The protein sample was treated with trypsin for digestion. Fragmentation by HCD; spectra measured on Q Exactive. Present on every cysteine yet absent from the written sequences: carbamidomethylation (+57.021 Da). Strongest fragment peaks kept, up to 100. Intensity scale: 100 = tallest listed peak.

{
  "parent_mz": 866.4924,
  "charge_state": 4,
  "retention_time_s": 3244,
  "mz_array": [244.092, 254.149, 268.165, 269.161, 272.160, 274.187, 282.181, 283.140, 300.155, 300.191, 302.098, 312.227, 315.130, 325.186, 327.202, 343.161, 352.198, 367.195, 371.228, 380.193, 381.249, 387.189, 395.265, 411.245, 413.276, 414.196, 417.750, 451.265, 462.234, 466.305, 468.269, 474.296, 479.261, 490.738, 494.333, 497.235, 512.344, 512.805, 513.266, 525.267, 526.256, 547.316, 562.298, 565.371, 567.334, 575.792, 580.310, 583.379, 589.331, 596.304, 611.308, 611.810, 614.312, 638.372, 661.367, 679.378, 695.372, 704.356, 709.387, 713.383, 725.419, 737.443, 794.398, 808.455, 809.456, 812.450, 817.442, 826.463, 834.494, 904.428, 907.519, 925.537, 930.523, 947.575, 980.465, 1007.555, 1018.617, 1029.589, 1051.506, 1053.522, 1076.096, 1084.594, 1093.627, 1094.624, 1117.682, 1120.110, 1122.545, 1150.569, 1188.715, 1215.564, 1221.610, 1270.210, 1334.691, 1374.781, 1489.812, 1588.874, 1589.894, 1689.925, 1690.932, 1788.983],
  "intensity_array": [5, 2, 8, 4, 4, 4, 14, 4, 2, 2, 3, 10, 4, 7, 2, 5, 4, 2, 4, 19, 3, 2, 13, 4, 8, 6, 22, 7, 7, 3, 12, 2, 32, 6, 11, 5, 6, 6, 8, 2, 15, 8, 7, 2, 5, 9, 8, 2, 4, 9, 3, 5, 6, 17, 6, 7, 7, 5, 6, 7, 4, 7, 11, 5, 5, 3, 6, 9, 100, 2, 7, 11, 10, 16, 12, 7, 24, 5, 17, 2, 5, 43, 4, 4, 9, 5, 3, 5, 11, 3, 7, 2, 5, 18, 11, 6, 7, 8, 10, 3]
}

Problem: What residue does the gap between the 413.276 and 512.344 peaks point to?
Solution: The interval measures 99.068 and matches valine (V), residue mass 99.068.

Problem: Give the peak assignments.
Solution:
mz,ion
274.187,y2 +VR
411.245,y3 +H
468.269,y4 +G
567.334,y5 +V
638.372,y6 +A
737.443,y7 +V
834.494,y8 +P
417.750,y8²⁺
947.575,y9 +L
474.296,y9²⁺
1018.617,y10 +A
1117.682,y11 +V
1188.715,y12 +A
1374.781,y14 +GE
1489.812,y15 +D
1588.874,y16 +V
1689.925,y17 +T
1788.983,y18 +V
1007.555,y20²⁺ +PQ
1084.594,y22²⁺ +PG
1120.110,y23²⁺ +A
312.227,b3 +LVV
413.276,b4 +T
512.344,b5 +V
583.379,b6 +A
826.463,b8 +DQ
925.537,b9 +V
679.378,y14-NH3²⁺
395.265,b4-H2O
494.333,b5-H2O
565.371,b6-H2O
808.455,b8-H2O
907.519,b9-H2O
1093.627,b11-H2O
244.092,DQ internal
254.149,TVA-H2O internal
268.165,PVA internal
272.160,TVA internal
282.181,LAP internal
283.140,GPQ internal
300.155,EAV internal
300.191,VVT internal
302.098,DGE internal
315.130,ADQ internal
325.186,PQV internal
327.202,QVV internal
343.161,DQV internal
371.228,VTVA internal
380.193,PGPQ internal
381.249,VALP internal
387.189,TVAD internal
414.196,VADQ internal
479.261,PGPQV internal
580.310,PGPQVT internal
1094.624,b11-H2O 13C
1690.932,y17 13C

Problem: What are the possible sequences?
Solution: LVVTVADQVVSLAPGPQVTVDGEAVALPVAVGHVR, 0.99

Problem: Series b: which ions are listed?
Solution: b3, b4, b5, b6, b8 and b9.